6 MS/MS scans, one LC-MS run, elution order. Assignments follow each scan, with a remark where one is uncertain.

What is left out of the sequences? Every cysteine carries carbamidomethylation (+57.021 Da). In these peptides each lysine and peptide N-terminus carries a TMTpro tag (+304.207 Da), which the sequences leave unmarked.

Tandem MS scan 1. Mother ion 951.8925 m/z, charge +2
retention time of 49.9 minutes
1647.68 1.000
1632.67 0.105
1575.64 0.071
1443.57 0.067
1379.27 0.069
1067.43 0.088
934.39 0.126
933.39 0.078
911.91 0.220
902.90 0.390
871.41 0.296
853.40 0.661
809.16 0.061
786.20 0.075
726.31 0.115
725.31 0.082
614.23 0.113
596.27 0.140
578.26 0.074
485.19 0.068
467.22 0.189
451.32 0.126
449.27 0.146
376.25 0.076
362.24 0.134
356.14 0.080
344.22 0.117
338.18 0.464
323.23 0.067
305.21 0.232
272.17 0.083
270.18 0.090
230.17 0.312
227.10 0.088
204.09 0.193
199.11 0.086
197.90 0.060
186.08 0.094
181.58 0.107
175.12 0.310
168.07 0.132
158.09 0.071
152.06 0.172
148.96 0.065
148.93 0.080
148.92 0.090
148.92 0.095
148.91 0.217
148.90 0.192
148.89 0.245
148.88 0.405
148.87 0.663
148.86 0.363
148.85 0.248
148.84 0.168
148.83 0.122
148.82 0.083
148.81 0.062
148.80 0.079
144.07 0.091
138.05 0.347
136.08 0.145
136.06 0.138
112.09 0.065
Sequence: GSYGS(+79.97)DPEEEEYR as its M+1 isotope, fairly confident, 95%
PTMs: phosphorylation on S5
Elemental formula: C71[13C]7H114N17[15N]2O34P
Intensity explained: 29%
Backbone bonds with an ion: 7 of 12
Interpreted peaks: y1 = 175.12; y2 = 338.18; y3 = 467.22; y4 = 596.27; y5 = 725.31; b1 = 362.24; b2 = 449.27; y1-NH3 = 158.09; y4-H2O = 578.26; y7-H2O = 933.39; b6-H3PO4 = 853.40; int PEE = 356.14; int PEEE = 485.19; int PEEEE = 614.23; immonium R-NH3 = 112.09; immonium Y = 136.08; tag ion = 305.21; y5 M+1 = 726.31; y7-H2O M+1 = 934.39

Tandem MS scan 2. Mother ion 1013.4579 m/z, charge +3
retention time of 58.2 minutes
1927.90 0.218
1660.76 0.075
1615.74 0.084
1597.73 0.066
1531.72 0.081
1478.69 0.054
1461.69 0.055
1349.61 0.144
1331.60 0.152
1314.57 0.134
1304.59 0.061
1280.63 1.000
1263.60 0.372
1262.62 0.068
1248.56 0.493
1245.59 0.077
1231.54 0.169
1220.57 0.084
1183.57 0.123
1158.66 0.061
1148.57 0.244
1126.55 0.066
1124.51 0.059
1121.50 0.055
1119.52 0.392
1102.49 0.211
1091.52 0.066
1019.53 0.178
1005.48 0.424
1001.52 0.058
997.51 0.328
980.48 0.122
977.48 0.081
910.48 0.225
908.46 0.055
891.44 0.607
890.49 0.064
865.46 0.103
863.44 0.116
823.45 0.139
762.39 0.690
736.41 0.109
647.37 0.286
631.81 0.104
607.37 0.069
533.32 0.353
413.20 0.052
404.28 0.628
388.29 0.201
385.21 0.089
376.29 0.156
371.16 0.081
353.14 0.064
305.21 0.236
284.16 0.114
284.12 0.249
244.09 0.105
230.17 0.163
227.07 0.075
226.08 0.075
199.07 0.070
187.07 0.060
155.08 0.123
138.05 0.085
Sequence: VENDENNETLS(+79.97)EPGESSKEEN, confident, 99%
PTMs: phosphorylation on S11
Elemental formula: C108[13C]14H195N28[15N]4O55P
Intensity explained: 78%
Backbone bonds with an ion: 15 of 20
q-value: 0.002
Interpreted peaks: y4 = 823.45; y5 = 910.48; y6 = 997.51; y7 = 1126.55; y8 = 1183.57; y9 = 1280.63; b1 = 404.28; b2 = 533.32; b3 = 647.37; b4 = 762.39; b5 = 891.44; b6 = 1005.48; b7 = 1119.52; b8 = 1248.56; b9 = 1349.61; y2-H2O = 244.09; y6-NH3 = 980.48; y9-H2O = 1262.62; y9-NH3 = 1263.60; y9-H2O(2+) = 631.81; y11-H3PO4 = 1478.69; b7-NH3 = 1102.49; b8-NH3 = 1231.54; b9-H2O = 1331.60; b11-H3PO4 = 1531.72; b12-H3PO4 = 1660.76; a1 = 376.29; a5 = 863.44; a6 = 977.48; a7 = 1091.52; a8 = 1220.57; int PG = 155.08; int GE = 187.07; int EPG = 284.12; int PGES = 371.16; int SSK = 607.37; int ESSK = 736.41; int PGESSK = 890.49; tag ion = 305.21

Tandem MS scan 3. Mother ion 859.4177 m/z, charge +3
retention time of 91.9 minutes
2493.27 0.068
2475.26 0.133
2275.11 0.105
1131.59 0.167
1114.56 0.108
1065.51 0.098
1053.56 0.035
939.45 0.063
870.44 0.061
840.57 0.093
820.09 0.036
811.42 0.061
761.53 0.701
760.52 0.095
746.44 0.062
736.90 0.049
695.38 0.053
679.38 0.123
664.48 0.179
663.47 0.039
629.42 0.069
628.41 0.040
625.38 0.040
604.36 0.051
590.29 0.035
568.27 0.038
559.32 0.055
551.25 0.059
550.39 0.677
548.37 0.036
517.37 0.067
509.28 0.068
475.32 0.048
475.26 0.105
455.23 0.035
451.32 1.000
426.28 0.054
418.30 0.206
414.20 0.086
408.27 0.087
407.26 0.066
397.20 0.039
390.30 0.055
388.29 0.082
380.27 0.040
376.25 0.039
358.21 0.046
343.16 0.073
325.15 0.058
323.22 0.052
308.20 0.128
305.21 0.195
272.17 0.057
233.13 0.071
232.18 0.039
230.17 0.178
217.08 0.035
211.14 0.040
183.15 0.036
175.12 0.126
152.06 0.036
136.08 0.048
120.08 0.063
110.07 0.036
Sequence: AVETS(+79.97)DDDLIPFGDRPTVSR as its M+2 isotope, tentative, 50% or AVET(+79.97)SDDDLIPFGDRPTVSR as its M+2 isotope, doubtful, 35%
Interpreted peaks, taking the likeliest candidate: y1 = 175.12; y5 = 559.32; y6(2+) = 358.21; y10 = 1131.59; y12(2+) = 679.38; y13(2+) = 736.90; b1 = 376.25; b2 = 475.32; b3 = 604.36; y8-NH3 = 870.44; y10-NH3 = 1114.56; immonium F = 120.08; tag ion = 305.21

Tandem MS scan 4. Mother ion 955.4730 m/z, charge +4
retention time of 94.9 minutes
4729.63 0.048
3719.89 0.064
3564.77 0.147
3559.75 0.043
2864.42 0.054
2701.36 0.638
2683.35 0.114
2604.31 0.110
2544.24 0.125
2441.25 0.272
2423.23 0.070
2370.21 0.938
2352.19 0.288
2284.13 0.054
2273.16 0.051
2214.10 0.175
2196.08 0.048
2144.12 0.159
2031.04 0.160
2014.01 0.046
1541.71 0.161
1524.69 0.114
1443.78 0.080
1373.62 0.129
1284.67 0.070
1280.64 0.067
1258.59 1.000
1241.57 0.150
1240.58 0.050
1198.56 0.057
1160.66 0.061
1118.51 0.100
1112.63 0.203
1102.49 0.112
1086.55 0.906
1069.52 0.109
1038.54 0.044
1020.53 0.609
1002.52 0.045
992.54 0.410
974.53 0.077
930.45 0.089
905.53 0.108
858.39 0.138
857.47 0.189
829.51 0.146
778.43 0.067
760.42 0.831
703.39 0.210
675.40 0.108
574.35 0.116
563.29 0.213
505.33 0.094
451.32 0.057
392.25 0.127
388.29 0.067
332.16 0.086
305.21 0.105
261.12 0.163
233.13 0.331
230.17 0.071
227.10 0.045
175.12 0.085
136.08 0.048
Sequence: SLSEGPYPY(+79.97)APELGKPAN(+0.98)GDFGYRPAGYR, fairly confident, 90%
PTMs: phosphorylation on Y9 and deamidation on N18
Elemental formula: C159[13C]14H255N38[15N]4O53P
Intensity explained: 70%
Backbone bonds with an ion: 15 of 28
Interpreted peaks: y1 = 175.12; y5 = 563.29; y9 = 1086.55; y11 = 1258.59; y12 = 1373.62; y14 = 1541.71; y16 = 2031.04; y17 = 2144.12; y18 = 2273.16; y19 = 2370.21; y20 = 2441.25; b1 = 392.25; b2 = 505.33; b5 = 778.43; b7 = 1038.54; y9-NH3 = 1069.52; y11-H2O = 1240.58; y11-NH3 = 1241.57; y14-NH3 = 1524.69; y16-NH3 = 2014.01; y19-H2O = 2352.19; y20-H2O = 2423.23; b3-H2O = 574.35; b4-H2O = 703.39; b5-H2O = 760.42; b6-H2O = 857.47; b7-H2O = 1020.53; b18-NH3 = 2544.24; int PE = 227.10; int PY-CO = 233.13; int PY = 261.12; int PELGK = 829.51; immonium Y = 136.08; tag ion = 305.21

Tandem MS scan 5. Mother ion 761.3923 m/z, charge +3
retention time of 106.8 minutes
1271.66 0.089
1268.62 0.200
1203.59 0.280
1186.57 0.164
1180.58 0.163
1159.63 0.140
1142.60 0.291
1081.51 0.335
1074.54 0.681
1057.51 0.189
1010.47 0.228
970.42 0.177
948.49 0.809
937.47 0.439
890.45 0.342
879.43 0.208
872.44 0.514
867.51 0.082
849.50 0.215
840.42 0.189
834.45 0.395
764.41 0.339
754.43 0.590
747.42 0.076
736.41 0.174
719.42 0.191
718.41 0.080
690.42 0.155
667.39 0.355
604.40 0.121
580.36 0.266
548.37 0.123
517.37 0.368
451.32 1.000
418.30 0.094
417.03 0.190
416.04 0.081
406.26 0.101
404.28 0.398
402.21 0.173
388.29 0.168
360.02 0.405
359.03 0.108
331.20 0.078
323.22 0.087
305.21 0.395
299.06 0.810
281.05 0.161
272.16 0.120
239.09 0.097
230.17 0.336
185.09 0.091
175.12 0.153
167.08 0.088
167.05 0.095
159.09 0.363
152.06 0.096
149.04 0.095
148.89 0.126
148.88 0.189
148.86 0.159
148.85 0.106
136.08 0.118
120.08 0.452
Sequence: VISDDNWS(+79.97)LLSSEK as its M+1 isotope, confident, 98%
PTMs: phosphorylation on S8
Elemental formula: C85[13C]14H160N19[15N]4O35P
Intensity explained: 40%
Backbone bonds with an ion: 11 of 13
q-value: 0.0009
Interpreted peaks: y1 = 451.32; y2 = 580.36; y3 = 667.39; y4 = 754.43; y5 = 867.51; b1 = 404.28; b2 = 517.37; b3 = 604.40; b4 = 719.42; b5 = 834.45; b6 = 948.49; y4-H2O = 736.41; y5-H2O = 849.50; y13-H3PO4(2+) = 890.45; b8-H3PO4 = 1203.59; immonium W = 159.09; tag ion = 305.21

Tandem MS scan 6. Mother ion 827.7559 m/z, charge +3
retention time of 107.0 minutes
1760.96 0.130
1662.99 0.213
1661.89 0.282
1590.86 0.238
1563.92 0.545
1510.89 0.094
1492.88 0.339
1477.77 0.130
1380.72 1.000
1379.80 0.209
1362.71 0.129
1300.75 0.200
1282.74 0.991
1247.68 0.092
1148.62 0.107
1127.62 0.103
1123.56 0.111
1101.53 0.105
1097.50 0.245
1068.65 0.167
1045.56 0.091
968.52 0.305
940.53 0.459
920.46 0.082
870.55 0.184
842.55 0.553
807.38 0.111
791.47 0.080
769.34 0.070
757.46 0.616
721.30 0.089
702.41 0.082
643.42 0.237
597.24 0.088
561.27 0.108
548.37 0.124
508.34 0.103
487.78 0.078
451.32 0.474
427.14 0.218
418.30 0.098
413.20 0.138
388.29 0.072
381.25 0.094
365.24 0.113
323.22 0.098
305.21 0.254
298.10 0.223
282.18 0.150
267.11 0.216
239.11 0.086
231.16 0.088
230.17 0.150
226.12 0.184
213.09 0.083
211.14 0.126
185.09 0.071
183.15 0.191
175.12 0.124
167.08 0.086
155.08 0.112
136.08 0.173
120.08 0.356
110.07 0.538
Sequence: RLS(+79.97)NLPTVDPIAVCHELY, confident, 99%
PTMs: phosphorylation on S3
Elemental formula: C101[13C]7H175N26[15N]2O34PS
Intensity explained: 70%
Backbone bonds with an ion: 8 of 17
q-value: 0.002
Interpreted peaks: y4 = 561.27; y5 = 721.30; y9 = 1101.53; b1(2+) = 231.16; b5 = 968.52; b9 = 1380.72; b10 = 1477.77; b11 = 1590.86; b12 = 1661.89; b13 = 1760.96; b3-H3PO4 = 643.42; b4-H3PO4 = 757.46; b5-H3PO4 = 870.55; b7-H3PO4 = 1068.65; b7-H2O = 1148.62; b8-H2O = 1247.68; b9-H3PO4 = 1282.74; b9-H2O = 1362.71; b10-H3PO4 = 1379.80; b11-H3PO4 = 1492.88; b12-H3PO4 = 1563.92; b13-H3PO4 = 1662.99; a5 = 940.53; int LP-CO = 183.15; int DP-CO = 185.09; int LP = 211.14; int DP = 213.09; int HE-CO = 239.11; int HE = 267.11; int PIA = 282.18; int CH = 298.10; int PIAV = 381.25; int PTVD = 413.20; int CHE = 427.14; immonium H = 110.07; immonium Y = 136.08; tag ion = 305.21

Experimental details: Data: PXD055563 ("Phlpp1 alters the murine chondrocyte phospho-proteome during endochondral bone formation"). Origin (species): Mus musculus. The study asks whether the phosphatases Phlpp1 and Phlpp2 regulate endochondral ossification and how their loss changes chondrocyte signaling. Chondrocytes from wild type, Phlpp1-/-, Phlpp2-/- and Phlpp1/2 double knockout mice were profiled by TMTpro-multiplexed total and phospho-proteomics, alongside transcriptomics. The sample: material: chondrocytes; extract: phosphopeptide enriched (Fe-NTA); fraction: 11. Cleaved with trypsin. The instrument used was Orbitrap Fusion Lumos.